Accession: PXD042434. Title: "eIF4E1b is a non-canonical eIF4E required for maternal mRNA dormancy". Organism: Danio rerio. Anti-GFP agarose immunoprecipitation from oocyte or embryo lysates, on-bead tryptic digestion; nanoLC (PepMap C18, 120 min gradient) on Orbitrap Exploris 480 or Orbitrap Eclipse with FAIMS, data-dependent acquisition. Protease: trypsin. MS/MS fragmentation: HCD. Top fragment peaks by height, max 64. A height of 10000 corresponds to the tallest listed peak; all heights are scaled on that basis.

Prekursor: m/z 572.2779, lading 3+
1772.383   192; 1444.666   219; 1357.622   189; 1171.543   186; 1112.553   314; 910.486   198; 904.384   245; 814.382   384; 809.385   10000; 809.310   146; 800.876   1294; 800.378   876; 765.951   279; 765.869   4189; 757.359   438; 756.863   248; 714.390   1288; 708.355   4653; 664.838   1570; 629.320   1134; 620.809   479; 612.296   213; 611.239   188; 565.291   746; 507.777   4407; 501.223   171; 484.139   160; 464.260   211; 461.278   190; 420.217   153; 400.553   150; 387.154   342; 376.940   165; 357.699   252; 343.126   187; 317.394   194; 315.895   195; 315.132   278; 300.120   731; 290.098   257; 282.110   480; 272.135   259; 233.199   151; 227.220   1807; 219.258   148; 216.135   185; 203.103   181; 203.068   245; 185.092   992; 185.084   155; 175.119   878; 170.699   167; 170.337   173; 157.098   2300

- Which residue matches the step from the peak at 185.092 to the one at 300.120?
  The observed gap, 115.028, agrees with the residue mass of aspartate (D), 115.027.

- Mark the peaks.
  175.119 y(1), 714.390 y(6), 357.699 y(6)^2+, 464.260 y(8)^2+, 507.777 y(9)^2+, 565.291 y(10)^2+, 629.320 y(11)^2+, 664.838 y(12)^2+, 708.355 y(13)^2+, 765.869 y(14)^2+, 809.385 y(15)^2+, 185.092 b(2), 300.120 b(3), 387.154 b(4), 501.223 b(10)^2+, 272.135 y(2)-17, 910.486 y(8)-17, 1112.553 y(10)-17, 620.809 y(11)-17^2+, 756.863 y(14)-18^2+, 757.359 y(14)-17^2+, 800.378 y(15)-18^2+, 800.876 y(15)-17^2+, 282.110 b(3)-18, 157.098 a(2), 203.068 int(SD), 290.098 int(SDS), 315.132 int(AQD)

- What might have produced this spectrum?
  #1 PSDSAQDSGRPNTLNR: confident

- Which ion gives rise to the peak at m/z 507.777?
  The peak at m/z 507.777 is assigned to y(9)^2+, which represents the last 9 residues (SGRPNTLNR), charge 2+.

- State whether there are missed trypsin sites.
  Missed sites: 0.

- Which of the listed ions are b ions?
  b2, b3, b4 and b10.